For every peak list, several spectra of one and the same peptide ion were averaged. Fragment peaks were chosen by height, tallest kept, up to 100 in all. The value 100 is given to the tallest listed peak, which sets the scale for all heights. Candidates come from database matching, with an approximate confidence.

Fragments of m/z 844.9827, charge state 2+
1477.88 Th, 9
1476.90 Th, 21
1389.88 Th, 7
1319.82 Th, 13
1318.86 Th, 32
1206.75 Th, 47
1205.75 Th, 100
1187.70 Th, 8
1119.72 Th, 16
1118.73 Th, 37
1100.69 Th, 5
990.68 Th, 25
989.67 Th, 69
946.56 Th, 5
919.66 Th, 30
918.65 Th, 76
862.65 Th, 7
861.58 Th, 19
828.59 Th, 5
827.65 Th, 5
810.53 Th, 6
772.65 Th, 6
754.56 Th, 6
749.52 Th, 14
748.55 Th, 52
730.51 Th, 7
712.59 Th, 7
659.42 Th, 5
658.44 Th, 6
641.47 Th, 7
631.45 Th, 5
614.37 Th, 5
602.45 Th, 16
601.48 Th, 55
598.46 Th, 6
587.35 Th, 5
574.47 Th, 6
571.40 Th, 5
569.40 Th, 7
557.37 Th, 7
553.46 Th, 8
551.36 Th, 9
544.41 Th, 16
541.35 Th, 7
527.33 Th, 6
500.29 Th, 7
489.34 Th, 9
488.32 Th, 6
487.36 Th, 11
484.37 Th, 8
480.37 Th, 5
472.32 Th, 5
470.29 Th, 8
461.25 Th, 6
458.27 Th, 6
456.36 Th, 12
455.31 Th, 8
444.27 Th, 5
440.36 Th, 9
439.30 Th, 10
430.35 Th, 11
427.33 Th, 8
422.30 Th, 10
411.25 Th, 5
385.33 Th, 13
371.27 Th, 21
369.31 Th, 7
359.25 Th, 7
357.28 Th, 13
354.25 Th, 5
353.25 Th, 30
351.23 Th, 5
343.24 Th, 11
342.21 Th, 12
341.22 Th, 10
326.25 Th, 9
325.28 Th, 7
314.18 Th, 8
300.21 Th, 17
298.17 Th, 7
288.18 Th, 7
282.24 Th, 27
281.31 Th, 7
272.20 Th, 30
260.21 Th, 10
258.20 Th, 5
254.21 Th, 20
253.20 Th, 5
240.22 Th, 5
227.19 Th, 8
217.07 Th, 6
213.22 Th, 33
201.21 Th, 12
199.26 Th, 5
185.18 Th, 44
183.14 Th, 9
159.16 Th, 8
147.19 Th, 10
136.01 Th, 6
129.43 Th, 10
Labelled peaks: 147.19: y1 +K, 260.21: y2 +I, 430.35: y4 +GL, 487.36: y5 +G, 544.41: y6 +G, 601.48: y7 +G, 748.55: y8 +F, 861.58: y9 +L, 918.65: y10 +G, 989.67: y11 +A, 1118.73: y12 +E, 1205.75: y13 +S, 1318.86: y14 +L, 1389.88: y15 +A, 1476.90: y16 +S, 213.22: b2 +VL, 300.21: b3 +S, 371.27: b4 +A, 484.37: b5 +L, 571.40: b6 +S, 828.59: b9 +EAG, 470.29: y5-17, 527.33: y6-17, 730.51: y8-18, 1100.69: y12-18, 1187.70: y13-18, 282.24: b3-18, 353.25: b4-18, 553.46: b6-18, 810.53: b9-18, 185.18: a2, 272.20: a3, 456.36: a5, 602.45: y7 13C, 749.52: y8 13C, 862.65: y9 13C, 919.66: y10 13C, 990.68: y11 13C, 1119.72: y12 13C, 1206.75: y13 13C, 1319.82: y14 13C, 1477.88: y16 13C
Leading candidate: VLSALSEAGLFGGGGLIK (very high, 99%)
Monoisotopic mass: 1687.9509 Da
Bond coverage: 15 of 17
Residues whose order the peaks leave open: V1-L2, G15-L16

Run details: The sample originates from Zea mays. Dissociation method: HCD. Fragment masses are of low resolution, good to about 0.5 m/z.